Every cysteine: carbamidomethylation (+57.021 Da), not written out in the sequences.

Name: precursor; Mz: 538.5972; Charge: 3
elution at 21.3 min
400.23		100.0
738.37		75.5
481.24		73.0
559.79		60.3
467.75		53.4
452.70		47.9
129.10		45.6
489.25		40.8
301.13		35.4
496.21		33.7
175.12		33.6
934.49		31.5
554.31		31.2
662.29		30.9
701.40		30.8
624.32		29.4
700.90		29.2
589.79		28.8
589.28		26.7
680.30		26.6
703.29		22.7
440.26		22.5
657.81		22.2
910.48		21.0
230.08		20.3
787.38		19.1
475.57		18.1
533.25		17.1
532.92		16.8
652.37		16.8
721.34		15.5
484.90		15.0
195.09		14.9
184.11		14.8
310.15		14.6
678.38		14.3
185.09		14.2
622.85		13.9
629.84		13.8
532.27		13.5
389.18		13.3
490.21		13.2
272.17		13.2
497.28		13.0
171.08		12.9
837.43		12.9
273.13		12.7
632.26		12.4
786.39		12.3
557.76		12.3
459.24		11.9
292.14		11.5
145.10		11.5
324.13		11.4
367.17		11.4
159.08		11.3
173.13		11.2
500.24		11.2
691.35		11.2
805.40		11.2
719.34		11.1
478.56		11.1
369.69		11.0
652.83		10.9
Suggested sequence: ATHGEPSPVNSHPQR (high)
PTMs: none; Precursor error: -0.5 ppm; Explained intensity: 49%; Species: Homo sapiens; Order not fixed by the main ion series: A1-T2, P6-S7, S11-H12, P13-Q14
Peak identities:
| m/z | ion |
|---|---|
| 400.23 | y3 |
| 738.37 | y6 |
| 481.24 | y13^3+ |
| 559.79 | y10^2+ |
| 467.75 | y8^2+ |
| 496.21 | b5 |
| 175.12 | y1 |
| 934.49 | y8 |
| 662.29 | b7-18 |
| 624.32 | y5 |
| 680.30 | b7 |
| 532.92 | precursor-17^3+ |
| 721.34 | y13^2+ |
| 195.09 | internal-HG |
| 310.15 | b3 |
| 185.09 | internal-PS |
| 389.18 | b8^2+ |
| 837.43 | y7 |
| 459.24 | y8-17^2+ |
| 292.14 | b3-18 |
| 145.10 | a2 |
| 324.13 | internal-HGE |
| 367.17 | b4 |
| 369.69 | y6^2+ |
| 652.83 | y12^2+ |

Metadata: Sample source (organism): Homo sapiens. The fragmentation method was HCD.